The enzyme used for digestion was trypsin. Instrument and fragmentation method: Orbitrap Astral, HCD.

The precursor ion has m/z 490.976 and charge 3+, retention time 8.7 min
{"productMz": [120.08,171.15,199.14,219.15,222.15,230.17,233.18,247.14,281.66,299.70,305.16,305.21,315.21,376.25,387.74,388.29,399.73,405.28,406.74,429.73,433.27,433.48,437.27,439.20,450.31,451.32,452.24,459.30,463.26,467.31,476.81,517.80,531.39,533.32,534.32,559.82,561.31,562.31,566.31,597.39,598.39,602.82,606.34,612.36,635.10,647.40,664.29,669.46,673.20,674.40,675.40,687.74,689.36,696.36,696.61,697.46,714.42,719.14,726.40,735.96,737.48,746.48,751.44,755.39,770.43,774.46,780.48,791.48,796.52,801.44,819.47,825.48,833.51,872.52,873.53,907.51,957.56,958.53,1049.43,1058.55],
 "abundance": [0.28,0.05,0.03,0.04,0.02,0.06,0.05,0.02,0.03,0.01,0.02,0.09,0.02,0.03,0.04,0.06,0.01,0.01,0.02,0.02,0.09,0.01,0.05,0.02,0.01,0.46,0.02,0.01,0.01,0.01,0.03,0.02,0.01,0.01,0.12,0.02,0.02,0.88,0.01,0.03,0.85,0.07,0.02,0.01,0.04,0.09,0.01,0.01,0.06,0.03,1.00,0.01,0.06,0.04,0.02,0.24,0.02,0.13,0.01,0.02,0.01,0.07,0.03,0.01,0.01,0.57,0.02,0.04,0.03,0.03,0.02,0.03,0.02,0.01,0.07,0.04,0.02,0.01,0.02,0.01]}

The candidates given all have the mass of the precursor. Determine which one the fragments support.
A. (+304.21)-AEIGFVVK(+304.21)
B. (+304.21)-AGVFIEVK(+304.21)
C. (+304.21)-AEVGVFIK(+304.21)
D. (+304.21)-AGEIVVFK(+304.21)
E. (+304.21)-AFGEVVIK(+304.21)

Best fit: D
Count of matched b and y ions: 4 for A, 3 for B, 3 for C, 11 for D and 3 for E.

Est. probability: 99%
Peak identities:
  451.32 y1+ +K(+304.21)
  598.39 y2+ +F
  299.70 y2++
  697.46 y3+ +V
  796.52 y4+ +V
  376.25 b1+ +(+304.21)-A
  433.27 b2+ +G
  562.31 b3+ +E
  675.40 b4+ +I
  774.46 b5+ +V
  873.53 b6+ +V
  405.28 a2+
  534.32 a3+
  647.40 a4+
  735.96 prec++
  171.15 int VV-CO
  199.14 int VV
  247.14 int VF
  459.30 int IVVF
  120.08 immonium F
  305.21 tag ion